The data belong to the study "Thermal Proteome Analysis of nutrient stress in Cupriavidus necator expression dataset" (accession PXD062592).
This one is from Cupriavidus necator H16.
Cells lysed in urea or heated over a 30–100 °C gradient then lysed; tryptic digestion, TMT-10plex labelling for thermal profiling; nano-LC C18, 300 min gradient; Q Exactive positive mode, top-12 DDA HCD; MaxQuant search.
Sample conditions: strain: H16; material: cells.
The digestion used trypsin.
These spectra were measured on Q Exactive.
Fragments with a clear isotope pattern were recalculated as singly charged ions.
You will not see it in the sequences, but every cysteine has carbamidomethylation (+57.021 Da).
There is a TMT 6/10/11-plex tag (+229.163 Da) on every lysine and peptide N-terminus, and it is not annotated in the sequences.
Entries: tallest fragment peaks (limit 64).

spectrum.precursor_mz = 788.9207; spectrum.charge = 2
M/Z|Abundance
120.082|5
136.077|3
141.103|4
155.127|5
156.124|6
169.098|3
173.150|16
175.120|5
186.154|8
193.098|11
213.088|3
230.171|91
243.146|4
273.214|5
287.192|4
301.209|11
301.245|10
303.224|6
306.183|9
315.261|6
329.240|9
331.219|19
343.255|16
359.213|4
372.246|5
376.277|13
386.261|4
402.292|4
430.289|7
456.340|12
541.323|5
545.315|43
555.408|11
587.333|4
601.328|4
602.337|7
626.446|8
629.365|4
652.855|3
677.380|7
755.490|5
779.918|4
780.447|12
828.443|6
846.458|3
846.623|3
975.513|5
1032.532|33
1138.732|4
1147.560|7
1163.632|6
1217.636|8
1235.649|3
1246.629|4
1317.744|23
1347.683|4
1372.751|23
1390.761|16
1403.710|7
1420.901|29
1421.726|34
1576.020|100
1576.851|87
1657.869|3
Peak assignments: 230.17 -> whole tag, 1576.85 -> parent, 545.32 -> b(3), 1032.53 -> y(7), 1372.75 -> b(9), 331.22 -> b(1), 677.38 -> y(3), 1147.56 -> y(8), 602.34 -> b(4), 430.29 -> b(2), 303.22 -> a(1), 975.51 -> y(6), 1246.63 -> y(9), 587.33 -> NKD internal, 402.29 -> a(2), 629.37 -> b(8)++, 779.92 -> parent-H2O++
Possible sequences:
  TVDGPSNKDW | confident, 99%
Mods: only the fixed ones
Molecular formula: C64[13C]8H111N15[15N]2O22
Calculated mass: 1575.8299 Da
Precursor mass error: -1.9 ppm
Bonds covered: 7 of 9
Source protein: Glyceraldehyde-3-phosphate dehydrogenase (gapA, Q0K700)
Position in protein: 186-195
Precursor neutral mass: 1575.827 Da
Termini: one end was not made by the enzyme
Order taken from the database: P5-N7